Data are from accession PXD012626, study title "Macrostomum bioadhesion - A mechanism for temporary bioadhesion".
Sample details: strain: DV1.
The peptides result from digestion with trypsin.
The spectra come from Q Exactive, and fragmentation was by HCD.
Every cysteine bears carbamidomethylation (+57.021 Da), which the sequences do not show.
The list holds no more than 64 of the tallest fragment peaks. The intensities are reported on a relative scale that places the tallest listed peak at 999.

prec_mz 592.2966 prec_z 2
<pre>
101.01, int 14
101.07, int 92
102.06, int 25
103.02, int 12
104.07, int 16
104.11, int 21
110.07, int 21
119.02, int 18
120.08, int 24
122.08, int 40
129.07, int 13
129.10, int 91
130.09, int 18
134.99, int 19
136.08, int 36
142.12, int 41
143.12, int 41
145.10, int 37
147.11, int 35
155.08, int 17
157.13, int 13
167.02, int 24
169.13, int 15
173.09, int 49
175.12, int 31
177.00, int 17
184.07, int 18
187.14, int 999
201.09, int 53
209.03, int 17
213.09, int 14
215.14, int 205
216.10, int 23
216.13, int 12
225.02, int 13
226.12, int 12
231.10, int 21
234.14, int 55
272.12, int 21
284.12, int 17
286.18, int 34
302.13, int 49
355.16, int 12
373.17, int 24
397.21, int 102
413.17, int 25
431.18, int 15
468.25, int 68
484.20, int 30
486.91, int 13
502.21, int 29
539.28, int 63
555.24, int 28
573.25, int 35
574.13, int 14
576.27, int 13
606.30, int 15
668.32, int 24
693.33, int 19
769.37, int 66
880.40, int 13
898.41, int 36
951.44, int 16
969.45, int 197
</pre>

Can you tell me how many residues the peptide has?
Peptide length = 11 residues.

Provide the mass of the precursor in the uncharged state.
1182.579 Da. Working: subtract the proton mass 1.00728 from the m/z, then multiply by 2.

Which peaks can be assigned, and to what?
187.14 a2 | 215.14 b2 | 969.45 y9 | 397.21 y3 | 129.10 y1-H2O | 468.25 y4 | 769.37 y7 | 539.28 y5 | 234.14 y2 | 201.09 AE internal | 302.13 AET internal | 173.09 AE-CO internal | 136.08 imm. Y | 898.41 y8 | 147.11 y1 | 286.18 b3 | 102.06 imm. E | 668.32 y6 | 373.17 TEAA internal | 231.10 ET internal | 272.12 EAA internal | 130.09 y1-NH3 | 284.12 AET-H2O internal | 951.44 y9-H2O | 431.18 AETE internal | 213.09 ET-H2O internal | 880.40 y8-H2O | 216.13 y2-H2O

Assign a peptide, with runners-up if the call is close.
TIAETEAAYSK, 99%

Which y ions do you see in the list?
y1, y2, y3, y4, y5, y6, y7, y8 and y9.

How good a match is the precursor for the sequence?
+1.5 ppm, based on a calculated m/z of 592.2957.

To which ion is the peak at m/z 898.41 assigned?
The ion at m/z 898.41 is y8, corresponding to the last 8 residues (ETEAAYSK), charge 1+.